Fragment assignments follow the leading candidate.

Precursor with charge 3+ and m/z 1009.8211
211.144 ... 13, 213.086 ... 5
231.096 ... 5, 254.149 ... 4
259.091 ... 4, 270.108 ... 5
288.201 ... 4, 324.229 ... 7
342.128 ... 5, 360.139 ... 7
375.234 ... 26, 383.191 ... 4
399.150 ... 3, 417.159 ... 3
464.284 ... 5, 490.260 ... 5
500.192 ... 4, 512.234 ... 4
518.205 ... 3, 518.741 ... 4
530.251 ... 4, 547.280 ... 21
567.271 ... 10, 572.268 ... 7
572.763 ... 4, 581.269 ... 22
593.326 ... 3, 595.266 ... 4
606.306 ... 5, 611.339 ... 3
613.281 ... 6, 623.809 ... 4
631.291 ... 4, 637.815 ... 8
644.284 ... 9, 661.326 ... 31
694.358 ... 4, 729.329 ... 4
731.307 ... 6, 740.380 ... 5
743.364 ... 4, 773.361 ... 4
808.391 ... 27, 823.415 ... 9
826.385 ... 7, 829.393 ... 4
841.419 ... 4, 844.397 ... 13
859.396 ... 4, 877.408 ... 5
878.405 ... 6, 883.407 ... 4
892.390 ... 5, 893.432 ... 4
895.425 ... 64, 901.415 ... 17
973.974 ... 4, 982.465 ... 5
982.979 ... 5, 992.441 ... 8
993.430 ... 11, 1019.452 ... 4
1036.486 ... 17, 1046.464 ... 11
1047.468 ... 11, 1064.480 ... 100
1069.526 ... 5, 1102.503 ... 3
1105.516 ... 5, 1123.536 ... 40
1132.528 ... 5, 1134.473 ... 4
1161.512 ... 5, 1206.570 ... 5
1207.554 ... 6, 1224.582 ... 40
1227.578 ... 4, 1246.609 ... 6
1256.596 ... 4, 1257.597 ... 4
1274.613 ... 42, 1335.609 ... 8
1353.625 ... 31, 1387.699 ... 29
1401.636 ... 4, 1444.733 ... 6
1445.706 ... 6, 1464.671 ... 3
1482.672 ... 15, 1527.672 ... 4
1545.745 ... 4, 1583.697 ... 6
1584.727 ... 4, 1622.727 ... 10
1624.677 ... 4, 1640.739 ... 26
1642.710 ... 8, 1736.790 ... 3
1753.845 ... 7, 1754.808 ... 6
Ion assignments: 211.144 is int. PI, 213.086 is int. TE-H2O, 231.096 is int. TE, 259.091 is int. EE, 288.201 is y2, 324.229 is int. PIL, 342.128 is int. TEE-H2O, 360.139 is int. TEE, 375.234 is y3, 417.159 is int. GTEE, 490.260 is y4, 530.251 is y5-NH3, 547.280 is y5, 572.268 is b11-H2O++, 572.763 is b11-NH3++, 581.269 is b11++, 611.339 is int. PILGTE, 637.815 is b12++, 644.284 is b6, 661.326 is y6, 694.358 is b13++, 731.307 is b7, 808.391 is y7, 826.385 is b8-H2O, 829.393 is b16-NH3++, 844.397 is b8, 877.408 is y16++, 878.405 is y8-NH3, 883.407 is b9-H2O, 893.432 is b17-H2O++, 895.425 is y8, 901.415 is b9, 973.974 is y18-NH3++, 982.465 is y18++, 992.441 is y9-H2O, 993.430 is y9-NH3, 1036.486 is a10, 1046.464 is b10-H2O, 1047.468 is b10-NH3, 1064.480 is b10, 1105.516 is y10-H2O, 1123.536 is y10, 1161.512 is b11, 1206.570 is y11-H2O, 1207.554 is y11-NH3, 1224.582 is y11, 1256.596 is b12-H2O, 1257.597 is b12-NH3, 1274.613 is b12, 1335.609 is y12-H2O, 1353.625 is y12, 1387.699 is b13, 1444.733 is b14, 1464.671 is y13-H2O, 1482.672 is y13, 1545.745 is b15, 1583.697 is y14, 1622.727 is y15-H2O, 1640.739 is y15, 1736.790 is y16-NH3, 1753.845 is y16
Call: ATYGNHSLGYPILGTEETLDSFNGDSLR (confidence 99%)
Chemical formula: C132H199N35O47; Calculated mass: 3026.4258 Da; Share of listed intensity explained: 82%; Species: Bacillus atrophaeus; Measured neutral mass: 3026.441 Da; Residues the ladder does not order: A1-H6, L19-D20, L27-R28

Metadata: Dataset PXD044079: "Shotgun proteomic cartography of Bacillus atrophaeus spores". The biological material was derived from Bacillus atrophaeus ATCC 9372. Experimental condition: strain: ATCC 9372; material: spores; extract: SDS-PAGE single band, trypsin digest. The enzyme used for digestion was trypsin. The instrument in this experiment was Q Exactive HF.